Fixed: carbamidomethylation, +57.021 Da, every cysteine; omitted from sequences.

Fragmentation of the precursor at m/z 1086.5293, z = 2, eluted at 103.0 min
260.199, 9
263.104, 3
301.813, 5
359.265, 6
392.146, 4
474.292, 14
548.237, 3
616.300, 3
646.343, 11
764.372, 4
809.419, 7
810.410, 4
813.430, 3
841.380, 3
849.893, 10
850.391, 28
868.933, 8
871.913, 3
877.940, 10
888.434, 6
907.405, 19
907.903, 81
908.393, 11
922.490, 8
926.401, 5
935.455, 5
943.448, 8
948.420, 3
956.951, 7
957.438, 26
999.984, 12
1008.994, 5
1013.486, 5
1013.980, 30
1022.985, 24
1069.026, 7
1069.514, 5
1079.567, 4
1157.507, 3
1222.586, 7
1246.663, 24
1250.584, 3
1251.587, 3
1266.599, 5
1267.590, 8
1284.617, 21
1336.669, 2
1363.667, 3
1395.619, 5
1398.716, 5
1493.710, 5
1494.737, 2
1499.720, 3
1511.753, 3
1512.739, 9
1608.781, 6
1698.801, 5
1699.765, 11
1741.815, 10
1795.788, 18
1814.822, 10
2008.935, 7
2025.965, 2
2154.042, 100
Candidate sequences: no reliable match
Measured neutral mass: 2171.044 Da

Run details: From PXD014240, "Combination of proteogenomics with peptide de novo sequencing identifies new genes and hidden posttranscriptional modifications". The biological material was derived from Sordaria macrospora. The sample: strain: R19027 (wild type); genotype: wild type; genome: PRJNA391581; material: mycelium; time: 7 days; medium: BMM liquid medium; method: trypsin digestion, pH 8. The peptides result from digestion with trypsin.